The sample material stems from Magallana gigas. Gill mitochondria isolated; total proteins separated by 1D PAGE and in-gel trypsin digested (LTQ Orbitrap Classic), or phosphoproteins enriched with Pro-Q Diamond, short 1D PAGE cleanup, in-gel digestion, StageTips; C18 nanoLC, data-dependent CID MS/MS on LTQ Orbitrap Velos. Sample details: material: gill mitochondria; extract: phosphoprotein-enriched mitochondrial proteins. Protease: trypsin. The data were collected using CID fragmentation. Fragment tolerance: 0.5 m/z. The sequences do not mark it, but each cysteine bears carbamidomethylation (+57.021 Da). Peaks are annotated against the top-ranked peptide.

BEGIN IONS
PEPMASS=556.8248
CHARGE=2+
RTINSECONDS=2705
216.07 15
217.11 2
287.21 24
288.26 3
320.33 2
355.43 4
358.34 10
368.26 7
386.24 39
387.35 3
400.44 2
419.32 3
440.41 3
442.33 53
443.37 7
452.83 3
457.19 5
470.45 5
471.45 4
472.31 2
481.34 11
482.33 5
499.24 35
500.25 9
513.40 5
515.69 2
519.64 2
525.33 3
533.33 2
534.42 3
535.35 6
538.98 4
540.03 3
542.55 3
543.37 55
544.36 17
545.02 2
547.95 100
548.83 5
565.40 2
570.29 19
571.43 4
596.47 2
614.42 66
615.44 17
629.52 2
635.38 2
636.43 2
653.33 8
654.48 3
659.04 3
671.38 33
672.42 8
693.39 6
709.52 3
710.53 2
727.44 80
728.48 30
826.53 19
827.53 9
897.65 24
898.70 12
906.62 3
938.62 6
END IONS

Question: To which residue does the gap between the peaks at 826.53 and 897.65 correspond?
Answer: Observed 71.12, residue mass 71.04, matched to alanine (A).

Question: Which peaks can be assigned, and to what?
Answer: y4 442.33, y5 +T 543.37, y6 +A 614.42, y7 +L 727.44, y8 +V 826.53, y9 +A 897.65, y10²⁺ +Q 513.40, b2 +SQ 216.07, b3 +A 287.21, b4 +V 386.24, b5 +L 499.24, b6 +A 570.29, b7 +T 671.38, b10 +PAV 938.62, y5-H2O 525.33, y6-H2O 596.47, y7-H2O 709.52, b4-H2O 368.26, b5-H2O 481.34, b7-H2O 653.33, a4 358.34, p-H2O²⁺ 547.95, b4+i 387.35, y4+i 443.37, b5+i 500.25, y5+i 544.36, b6+i 571.43, y6+i 615.44, b7+i 672.42, y7+i 728.48, y8+i 827.53, y9+i 898.70

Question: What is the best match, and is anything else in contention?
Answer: SQAVLATPAVR
Probability: 0.99
Other contenders: none close

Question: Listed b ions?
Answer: b2, b3, b4, b5, b6, b7 and b10.